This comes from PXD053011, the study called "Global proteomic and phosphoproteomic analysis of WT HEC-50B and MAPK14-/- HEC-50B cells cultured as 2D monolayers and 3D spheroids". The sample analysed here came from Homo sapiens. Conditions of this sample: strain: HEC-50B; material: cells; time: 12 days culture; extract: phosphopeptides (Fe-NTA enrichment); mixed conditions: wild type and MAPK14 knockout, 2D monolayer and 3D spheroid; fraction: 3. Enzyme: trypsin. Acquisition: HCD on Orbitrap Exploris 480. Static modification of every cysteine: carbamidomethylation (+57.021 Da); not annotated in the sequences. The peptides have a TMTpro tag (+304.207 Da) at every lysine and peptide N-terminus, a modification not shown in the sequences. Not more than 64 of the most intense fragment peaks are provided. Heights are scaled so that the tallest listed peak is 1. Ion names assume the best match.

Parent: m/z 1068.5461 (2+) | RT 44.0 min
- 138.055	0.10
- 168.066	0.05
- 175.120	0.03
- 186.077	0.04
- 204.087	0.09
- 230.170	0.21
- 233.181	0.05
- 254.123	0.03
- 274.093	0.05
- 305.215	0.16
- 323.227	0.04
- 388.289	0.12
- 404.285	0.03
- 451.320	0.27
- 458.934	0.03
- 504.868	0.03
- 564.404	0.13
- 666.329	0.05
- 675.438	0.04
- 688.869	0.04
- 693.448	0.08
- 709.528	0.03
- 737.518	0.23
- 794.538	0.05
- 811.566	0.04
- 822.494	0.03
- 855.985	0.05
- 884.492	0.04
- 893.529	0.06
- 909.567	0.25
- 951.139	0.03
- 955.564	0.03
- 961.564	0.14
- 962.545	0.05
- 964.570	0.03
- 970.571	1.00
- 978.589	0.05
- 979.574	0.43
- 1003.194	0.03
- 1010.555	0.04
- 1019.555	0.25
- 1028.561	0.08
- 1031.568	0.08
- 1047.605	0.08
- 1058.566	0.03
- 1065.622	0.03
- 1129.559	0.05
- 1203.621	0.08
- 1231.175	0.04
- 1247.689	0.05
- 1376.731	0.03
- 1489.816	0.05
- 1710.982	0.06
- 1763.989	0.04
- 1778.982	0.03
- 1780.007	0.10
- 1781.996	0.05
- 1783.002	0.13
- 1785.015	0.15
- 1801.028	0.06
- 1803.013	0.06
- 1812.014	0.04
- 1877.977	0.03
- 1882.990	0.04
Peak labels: 305.215 -> cleaved tag | 451.320 -> y1 | 564.404 -> y2 | 675.438 -> y3-H2O | 693.448 -> y3 | 709.528 -> a1 | 737.518 -> b1 | 794.538 -> b2 | 822.494 -> y4 | 893.529 -> y5 | 909.567 -> b3 | 962.545 -> y6-H3PO4 | 978.589 -> b4-H3PO4 | 1019.555 -> precursor-H3PO4^2+ | 1129.559 -> y7-H3PO4
Sequence: KGDS[+79.9663]S[+79.9663]AEELK (prob. 99%)
Modified residues: phosphorylation on S4 and phosphorylation on S5; Elemental formula: C67[13C]21H151N15[15N]6O34P2; Calculated monoisotopic mass: 2135.0734 Da; Mass error: +2.0 ppm; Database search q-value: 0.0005; From protein: Large ribosomal subunit protein eL13 (RPL13, P26373); Location: 136-145; Protein's organism: Homo sapiens; Order taken from the database: none